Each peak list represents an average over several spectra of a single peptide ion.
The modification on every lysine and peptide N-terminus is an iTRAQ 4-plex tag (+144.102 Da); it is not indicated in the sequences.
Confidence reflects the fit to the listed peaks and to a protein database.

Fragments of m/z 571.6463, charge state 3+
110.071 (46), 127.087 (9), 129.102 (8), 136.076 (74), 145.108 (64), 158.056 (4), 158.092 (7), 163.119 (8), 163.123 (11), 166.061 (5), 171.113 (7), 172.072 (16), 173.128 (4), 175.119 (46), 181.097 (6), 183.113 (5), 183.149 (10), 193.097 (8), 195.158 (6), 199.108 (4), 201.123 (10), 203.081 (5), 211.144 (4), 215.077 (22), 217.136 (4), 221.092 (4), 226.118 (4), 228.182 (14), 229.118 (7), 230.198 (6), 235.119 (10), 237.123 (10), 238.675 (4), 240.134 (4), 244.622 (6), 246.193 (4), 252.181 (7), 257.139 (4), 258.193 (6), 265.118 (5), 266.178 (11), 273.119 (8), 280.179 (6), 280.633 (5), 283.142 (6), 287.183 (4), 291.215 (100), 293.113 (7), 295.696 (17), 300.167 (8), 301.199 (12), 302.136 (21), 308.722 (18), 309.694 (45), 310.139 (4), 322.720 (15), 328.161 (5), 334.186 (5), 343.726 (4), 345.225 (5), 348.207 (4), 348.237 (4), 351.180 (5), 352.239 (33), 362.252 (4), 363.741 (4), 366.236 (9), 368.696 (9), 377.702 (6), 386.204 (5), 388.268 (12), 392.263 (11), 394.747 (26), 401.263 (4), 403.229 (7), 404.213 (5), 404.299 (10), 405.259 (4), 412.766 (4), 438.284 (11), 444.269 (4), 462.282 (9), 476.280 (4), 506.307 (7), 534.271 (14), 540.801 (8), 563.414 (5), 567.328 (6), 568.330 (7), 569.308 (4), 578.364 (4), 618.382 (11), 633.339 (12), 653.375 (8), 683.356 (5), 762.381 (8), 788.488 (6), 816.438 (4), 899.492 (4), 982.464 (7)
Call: KSNLGYEVMLDR
Conf.: near certain
Lower-ranked matches: -
Modified residues: only the fixed ones; Molecular formula: C69[13C]6H125N19[15N]2O22S; Calculated monoisotopic mass: 1711.9171 Da; Protein: Inositol-3-phosphate synthase 1 (INO1, Q8I3Y8); Location: 22-33; Taxon: Plasmodium falciparum; Order not shown by the fragments: K1-N3, L10-D11
Fragment annotation:
136.076 → imm. Y
145.108 → cleaved tag
158.092 → y1-NH3
175.119 → y1
273.119 → y2-NH3
309.694 → b3 2+
366.236 → b4 2+
386.204 → y3-NH3
394.747 → b5 2+
403.229 → y3
476.280 → b6 2+
534.271 → y4
540.801 → b7 2+
618.382 → b3
633.339 → y5
762.381 → y6
788.488 → b5
982.464 → y8

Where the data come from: The sample was taken from Plasmodium falciparum. Fragmentation type: HCD.